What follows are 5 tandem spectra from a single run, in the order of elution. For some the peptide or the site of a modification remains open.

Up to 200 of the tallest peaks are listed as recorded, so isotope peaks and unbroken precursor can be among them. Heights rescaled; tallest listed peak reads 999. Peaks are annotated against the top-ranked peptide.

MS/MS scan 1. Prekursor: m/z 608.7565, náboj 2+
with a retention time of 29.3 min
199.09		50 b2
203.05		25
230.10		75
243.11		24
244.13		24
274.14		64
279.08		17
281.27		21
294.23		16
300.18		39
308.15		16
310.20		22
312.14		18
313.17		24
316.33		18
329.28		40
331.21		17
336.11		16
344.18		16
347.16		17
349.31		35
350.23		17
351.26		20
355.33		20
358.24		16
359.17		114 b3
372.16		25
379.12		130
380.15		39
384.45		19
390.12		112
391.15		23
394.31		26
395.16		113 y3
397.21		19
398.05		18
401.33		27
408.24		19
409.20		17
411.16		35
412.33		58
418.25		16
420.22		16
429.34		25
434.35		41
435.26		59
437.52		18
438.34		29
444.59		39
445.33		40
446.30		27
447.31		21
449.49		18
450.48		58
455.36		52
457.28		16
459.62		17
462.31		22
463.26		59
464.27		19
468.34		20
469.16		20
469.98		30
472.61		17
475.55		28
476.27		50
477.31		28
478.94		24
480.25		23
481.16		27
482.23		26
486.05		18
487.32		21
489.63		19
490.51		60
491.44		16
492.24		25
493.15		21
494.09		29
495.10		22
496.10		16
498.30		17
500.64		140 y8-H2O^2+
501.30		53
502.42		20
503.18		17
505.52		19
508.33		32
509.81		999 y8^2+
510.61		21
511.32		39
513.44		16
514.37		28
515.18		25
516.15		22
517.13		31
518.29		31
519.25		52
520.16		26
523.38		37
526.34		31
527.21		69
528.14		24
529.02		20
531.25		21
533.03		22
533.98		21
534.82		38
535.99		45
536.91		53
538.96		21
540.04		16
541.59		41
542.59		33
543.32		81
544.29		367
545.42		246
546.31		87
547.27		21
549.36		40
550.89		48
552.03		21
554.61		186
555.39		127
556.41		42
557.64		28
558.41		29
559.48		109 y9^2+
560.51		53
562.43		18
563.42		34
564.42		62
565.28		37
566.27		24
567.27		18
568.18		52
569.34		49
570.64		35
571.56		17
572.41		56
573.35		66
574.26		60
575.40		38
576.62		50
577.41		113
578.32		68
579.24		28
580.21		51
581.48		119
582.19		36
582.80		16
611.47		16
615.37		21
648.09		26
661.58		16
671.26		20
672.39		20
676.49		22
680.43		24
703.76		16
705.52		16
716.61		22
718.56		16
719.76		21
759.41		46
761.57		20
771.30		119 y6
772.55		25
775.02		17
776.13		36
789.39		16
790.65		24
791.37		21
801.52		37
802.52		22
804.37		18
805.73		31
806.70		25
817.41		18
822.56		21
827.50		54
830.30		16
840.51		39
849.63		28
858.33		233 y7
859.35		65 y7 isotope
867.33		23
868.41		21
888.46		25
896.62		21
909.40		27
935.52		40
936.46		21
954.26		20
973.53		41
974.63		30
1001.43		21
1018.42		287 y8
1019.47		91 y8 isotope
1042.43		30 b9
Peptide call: VVC(cam)SC(cam)TDGYR [likely, 70%]

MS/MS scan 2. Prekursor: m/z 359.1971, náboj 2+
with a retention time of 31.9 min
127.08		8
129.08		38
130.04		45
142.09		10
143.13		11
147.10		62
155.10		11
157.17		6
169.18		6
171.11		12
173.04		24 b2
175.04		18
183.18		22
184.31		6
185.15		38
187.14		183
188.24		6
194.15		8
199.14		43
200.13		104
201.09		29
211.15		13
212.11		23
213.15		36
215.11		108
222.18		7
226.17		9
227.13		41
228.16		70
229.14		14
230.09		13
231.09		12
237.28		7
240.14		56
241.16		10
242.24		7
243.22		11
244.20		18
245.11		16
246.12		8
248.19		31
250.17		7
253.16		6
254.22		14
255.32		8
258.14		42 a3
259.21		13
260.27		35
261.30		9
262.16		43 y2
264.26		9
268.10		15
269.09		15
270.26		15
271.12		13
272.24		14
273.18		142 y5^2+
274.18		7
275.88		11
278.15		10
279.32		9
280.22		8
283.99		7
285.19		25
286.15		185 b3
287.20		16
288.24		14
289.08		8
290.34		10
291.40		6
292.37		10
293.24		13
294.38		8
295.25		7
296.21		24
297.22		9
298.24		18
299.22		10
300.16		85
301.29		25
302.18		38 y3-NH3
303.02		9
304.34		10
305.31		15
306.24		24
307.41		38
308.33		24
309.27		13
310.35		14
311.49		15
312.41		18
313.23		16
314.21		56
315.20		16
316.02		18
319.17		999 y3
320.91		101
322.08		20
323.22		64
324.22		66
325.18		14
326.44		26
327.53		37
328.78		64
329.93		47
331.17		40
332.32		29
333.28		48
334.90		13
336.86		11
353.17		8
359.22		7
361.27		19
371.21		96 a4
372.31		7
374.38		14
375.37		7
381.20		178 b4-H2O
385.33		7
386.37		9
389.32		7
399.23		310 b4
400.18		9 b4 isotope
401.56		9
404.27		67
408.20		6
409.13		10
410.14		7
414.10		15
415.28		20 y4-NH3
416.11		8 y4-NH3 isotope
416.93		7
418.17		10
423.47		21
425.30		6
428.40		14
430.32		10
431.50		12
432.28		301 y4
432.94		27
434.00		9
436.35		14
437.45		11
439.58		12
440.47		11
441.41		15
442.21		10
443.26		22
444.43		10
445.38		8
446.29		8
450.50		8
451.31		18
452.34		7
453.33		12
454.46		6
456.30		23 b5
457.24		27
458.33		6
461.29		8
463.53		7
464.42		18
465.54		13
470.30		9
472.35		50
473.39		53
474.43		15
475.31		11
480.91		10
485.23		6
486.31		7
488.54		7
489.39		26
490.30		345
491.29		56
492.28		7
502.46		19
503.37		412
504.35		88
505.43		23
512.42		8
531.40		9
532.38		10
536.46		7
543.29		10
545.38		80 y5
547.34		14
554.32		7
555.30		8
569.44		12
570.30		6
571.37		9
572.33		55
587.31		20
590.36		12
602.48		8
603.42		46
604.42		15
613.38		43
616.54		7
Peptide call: GDLIGSR [probable, 90%]
Mods: none
Error: -2.9 ppm
Order not shown by the fragments: G1-D2, S6-R7

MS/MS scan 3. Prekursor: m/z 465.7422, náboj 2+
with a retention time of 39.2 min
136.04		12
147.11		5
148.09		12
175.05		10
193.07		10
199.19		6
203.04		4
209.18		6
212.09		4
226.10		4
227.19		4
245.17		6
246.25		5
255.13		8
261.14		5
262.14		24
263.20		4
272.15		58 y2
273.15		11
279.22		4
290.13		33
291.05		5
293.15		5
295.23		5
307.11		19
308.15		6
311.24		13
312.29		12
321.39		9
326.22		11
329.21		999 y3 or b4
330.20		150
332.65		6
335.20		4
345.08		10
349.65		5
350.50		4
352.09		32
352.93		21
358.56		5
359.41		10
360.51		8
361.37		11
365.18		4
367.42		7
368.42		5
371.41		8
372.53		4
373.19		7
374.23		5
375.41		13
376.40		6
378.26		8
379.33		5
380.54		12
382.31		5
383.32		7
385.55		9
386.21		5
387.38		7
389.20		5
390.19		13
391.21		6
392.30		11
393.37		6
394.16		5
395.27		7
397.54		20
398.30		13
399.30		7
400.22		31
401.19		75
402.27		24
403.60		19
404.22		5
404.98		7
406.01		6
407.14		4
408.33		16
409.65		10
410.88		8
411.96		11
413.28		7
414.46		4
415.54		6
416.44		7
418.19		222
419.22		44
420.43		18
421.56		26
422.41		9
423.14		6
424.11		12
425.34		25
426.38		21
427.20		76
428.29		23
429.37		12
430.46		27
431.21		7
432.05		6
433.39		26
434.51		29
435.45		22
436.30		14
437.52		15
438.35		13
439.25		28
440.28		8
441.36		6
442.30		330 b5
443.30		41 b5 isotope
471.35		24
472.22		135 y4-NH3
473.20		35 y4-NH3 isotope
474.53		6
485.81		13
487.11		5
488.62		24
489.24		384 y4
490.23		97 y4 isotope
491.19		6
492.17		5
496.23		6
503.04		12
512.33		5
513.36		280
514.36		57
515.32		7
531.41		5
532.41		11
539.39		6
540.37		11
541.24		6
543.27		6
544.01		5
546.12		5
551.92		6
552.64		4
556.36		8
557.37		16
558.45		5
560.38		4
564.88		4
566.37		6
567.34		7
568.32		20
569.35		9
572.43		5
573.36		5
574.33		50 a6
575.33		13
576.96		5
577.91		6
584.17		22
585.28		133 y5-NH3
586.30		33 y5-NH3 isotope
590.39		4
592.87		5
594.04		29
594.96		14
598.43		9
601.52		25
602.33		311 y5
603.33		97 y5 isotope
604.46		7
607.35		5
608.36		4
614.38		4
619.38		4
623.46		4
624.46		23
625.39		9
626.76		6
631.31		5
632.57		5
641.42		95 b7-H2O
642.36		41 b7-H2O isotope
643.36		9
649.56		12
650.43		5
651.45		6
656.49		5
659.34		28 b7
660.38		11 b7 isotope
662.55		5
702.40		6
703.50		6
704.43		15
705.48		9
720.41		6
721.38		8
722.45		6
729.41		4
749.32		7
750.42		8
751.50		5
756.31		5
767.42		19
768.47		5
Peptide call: ALGSLC(cam)GPR [possible, 40%]

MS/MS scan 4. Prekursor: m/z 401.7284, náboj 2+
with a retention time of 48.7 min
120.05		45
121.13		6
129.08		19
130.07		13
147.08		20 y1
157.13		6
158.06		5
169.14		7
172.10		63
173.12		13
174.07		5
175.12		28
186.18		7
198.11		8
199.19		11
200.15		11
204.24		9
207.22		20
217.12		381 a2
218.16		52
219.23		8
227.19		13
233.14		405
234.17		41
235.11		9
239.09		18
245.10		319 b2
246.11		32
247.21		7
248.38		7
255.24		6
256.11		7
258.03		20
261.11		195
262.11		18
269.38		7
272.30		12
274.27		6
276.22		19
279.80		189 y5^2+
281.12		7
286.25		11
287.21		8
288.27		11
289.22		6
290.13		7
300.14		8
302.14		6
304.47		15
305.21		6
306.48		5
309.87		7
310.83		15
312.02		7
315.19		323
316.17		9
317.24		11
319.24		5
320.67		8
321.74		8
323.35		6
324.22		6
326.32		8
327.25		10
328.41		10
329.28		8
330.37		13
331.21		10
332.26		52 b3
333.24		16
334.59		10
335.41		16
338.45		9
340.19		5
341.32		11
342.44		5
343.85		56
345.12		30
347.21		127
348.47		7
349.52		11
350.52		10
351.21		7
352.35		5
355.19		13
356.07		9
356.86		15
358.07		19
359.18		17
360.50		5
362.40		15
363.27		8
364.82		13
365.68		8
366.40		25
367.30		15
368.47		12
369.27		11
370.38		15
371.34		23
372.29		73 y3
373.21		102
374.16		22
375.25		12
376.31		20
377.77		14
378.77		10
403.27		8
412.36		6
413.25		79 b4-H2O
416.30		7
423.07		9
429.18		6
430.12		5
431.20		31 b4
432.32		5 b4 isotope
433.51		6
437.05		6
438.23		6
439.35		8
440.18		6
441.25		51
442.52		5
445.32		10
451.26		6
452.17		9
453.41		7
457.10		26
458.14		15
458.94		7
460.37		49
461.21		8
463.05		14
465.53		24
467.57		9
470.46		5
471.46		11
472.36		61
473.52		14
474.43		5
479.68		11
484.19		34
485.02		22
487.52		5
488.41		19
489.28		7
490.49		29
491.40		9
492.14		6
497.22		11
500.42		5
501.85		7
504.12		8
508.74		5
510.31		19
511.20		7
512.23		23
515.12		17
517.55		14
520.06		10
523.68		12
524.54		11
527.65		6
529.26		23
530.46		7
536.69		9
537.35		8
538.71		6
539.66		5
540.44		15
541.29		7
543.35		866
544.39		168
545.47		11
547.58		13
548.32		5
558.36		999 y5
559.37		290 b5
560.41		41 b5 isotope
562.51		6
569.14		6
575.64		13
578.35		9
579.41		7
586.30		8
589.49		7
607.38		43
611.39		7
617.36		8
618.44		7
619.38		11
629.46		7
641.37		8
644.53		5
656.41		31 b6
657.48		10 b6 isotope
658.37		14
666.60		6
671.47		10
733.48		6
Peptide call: MLSVQPK [likely, 80%]

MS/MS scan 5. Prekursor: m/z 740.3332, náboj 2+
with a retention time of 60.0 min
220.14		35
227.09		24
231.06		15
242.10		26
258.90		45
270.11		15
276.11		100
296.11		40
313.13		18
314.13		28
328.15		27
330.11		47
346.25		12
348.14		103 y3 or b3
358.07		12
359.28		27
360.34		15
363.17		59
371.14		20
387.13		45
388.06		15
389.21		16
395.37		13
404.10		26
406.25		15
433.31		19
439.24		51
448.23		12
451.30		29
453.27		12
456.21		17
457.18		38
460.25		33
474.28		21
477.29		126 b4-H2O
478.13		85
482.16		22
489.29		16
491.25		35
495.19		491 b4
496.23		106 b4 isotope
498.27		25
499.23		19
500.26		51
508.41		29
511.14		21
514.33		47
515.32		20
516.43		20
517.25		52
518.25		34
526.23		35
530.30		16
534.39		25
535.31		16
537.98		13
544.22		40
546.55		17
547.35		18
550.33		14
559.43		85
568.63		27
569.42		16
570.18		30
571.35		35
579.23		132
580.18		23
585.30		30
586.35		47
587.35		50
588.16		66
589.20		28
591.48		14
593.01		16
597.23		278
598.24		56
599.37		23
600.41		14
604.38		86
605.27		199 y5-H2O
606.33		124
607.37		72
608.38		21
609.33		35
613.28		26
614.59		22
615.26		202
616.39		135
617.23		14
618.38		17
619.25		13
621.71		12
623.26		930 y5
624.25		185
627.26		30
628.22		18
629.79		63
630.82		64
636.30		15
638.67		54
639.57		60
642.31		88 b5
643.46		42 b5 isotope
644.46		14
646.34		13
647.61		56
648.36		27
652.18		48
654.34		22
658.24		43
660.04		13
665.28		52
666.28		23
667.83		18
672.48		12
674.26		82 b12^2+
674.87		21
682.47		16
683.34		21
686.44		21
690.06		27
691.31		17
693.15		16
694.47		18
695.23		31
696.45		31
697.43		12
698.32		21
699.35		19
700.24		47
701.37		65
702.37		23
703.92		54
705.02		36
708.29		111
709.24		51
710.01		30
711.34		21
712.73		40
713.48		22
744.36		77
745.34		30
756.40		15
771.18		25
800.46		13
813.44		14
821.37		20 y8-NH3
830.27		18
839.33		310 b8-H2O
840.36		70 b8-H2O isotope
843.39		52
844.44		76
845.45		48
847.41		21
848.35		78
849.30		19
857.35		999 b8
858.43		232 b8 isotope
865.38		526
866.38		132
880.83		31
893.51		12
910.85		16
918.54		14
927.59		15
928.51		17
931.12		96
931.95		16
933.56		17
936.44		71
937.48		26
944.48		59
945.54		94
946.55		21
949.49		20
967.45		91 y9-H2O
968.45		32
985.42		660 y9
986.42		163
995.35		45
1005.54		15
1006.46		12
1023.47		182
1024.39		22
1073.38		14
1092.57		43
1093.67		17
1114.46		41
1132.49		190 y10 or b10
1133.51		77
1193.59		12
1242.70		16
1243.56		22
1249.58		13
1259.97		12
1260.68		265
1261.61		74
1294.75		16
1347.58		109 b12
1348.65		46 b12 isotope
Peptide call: LAYM(ox)FGSAM(ox)QSKN [possible, 45%]

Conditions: The peptides result from digestion with trypsin. Acquired on LTQ Orbitrap Velos with CID. Expect fragment mass errors of up to 0.5 m/z.